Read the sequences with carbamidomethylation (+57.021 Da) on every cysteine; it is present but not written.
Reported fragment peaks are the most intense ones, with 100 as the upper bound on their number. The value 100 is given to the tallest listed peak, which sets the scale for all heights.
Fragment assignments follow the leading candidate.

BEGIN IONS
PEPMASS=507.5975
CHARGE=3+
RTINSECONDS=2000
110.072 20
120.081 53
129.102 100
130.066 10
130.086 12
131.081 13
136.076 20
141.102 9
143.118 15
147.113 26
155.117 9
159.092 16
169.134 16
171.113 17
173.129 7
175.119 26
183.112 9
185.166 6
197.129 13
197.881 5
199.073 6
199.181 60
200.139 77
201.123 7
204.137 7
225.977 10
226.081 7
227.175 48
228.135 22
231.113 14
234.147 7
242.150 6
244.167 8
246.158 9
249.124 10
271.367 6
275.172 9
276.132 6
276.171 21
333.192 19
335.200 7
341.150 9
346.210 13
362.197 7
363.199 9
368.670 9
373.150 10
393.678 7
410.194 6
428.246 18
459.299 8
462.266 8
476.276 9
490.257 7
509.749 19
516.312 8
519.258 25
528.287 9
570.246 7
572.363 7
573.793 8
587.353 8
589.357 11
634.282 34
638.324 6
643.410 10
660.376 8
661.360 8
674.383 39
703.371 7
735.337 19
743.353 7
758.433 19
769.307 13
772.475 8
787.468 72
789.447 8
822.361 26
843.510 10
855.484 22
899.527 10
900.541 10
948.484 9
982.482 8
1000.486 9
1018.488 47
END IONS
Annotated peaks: y1 +K (147.113); y2 +W (333.192); y4 +GE (519.258); y5 +D (634.282); y6 +T (735.337); y7 +S (822.361); y9 +PV (1018.488); y9(2+) (509.749); y10(2+) +K (573.793); b2 +NL (228.135); y1-H2O (129.102); y1-NH3 (130.086); y9-H2O (1000.486); y11-H2O(2+) (638.324); a2 (200.139); GEW internal (373.150); F immonium (120.081); W immonium (159.092)
Best candidate: NLFKPVSTDGEWK
Certainty: 0.99
Other candidates: none
PTMs: none | Formula: C70H105N17O21 | Theoretical neutral mass: 1519.7671 Da | Mass error: +2.3 ppm | Cleavages seen: 9 of 12 | Residues the ladder does not order: N1-L2, P5-V6, G10-E11
Probably mixed in: LIISAAVAAGK/2 at m/z 507.32, with y2 (204.137); b2 (227.175); y3 (275.172); y4 (346.210); y6 (516.312); y7 (587.353); y8 (674.383); y9 (787.468)

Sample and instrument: The origin of the sample is Scophthalmus maximus. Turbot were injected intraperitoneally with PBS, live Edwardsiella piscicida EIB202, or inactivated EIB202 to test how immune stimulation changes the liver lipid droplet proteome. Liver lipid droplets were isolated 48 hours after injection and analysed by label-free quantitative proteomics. Experimental condition: material: liver lipid droplets; time: 48 hours post-injection; treatment: PBS injection (control). Protease for the digest: trypsin. Instrument = Q Exactive HF; fragmentation = HCD.